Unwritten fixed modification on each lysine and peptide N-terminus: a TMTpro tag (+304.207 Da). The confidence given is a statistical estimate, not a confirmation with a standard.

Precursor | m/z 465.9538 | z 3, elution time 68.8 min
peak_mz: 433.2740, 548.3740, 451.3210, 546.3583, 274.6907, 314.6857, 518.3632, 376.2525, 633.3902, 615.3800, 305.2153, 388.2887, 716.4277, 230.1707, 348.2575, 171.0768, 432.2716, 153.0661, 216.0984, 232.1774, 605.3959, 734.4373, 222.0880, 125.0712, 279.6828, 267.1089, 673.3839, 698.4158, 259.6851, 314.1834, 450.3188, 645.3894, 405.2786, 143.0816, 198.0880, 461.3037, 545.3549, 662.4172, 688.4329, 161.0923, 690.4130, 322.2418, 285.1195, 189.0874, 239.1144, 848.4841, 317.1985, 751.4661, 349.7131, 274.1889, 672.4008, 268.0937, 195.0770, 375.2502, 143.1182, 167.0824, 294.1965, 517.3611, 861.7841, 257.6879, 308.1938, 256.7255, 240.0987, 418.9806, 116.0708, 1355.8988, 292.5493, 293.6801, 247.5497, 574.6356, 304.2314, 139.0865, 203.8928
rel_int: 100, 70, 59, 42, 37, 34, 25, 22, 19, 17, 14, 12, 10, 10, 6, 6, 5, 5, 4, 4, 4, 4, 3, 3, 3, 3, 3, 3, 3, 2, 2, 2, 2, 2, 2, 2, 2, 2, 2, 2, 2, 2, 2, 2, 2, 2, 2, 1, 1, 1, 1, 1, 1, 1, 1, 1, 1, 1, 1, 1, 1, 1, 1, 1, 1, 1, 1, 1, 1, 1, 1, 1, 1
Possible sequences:
  AGISTNPK	near certain
Mass error: +1.2 ppm
Matched intensity: 76%
Bonds covered: 7 of 7
Protein match: Thioredoxin reductase 2, mitochondrial (Txnrd2, Q9JLT4)
Organism: Mus musculus
Observed mass: 1394.840 Da
Residues the ladder does not order: none
Annotation: 433.2740 b2 | 548.3740 y2 | 451.3210 y1 | 546.3583 b3 | 274.6907 y2++ | 518.3632 a3 | 376.2525 b1 | 633.3902 b4 | 615.3800 b4-H2O | 305.2153 whole tag | 716.4277 b5-H2O | 348.2575 a1 | 171.0768 int ST-H2O | 216.0984 int TN | 605.3959 a4 | 734.4373 b5 | 645.3894 y3-NH3 | 405.2786 a2 | 198.0880 int TN-H2O | 662.4172 y3 | 161.0923 int ST-CO | 189.0874 int ST | 848.4841 b6

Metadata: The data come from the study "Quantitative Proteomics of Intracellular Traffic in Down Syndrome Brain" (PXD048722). The material is from Mus musculus. The study asks whether chronic fluoxetine treatment in young adulthood changes the synaptic proteome of the cerebral cortex in the Ts65Dn Down syndrome mouse model compared with euploid littermates. Male trisomic and euploid mice received fluoxetine or water from 28 to 88 days of age (4 per group), and synaptic fractions were compared by multiplexed quantitative proteomics. Cortex synaptic (Triton-insoluble) fraction; urea/thiourea extraction, barocycler trypsin digestion, TMTpro 16plex labelling, high-pH reversed-phase fractionation with concatenation; nanoLC C18 on Orbitrap Eclipse with FAIMS (CV -45/-60/-75), HCD MS2. Experimental condition: strain: Ts65Dn x B6C3F1 offspring; material: cerebral cortex synaptic fraction; extract: Triton-insoluble synaptic fraction. enzyme=trypsin.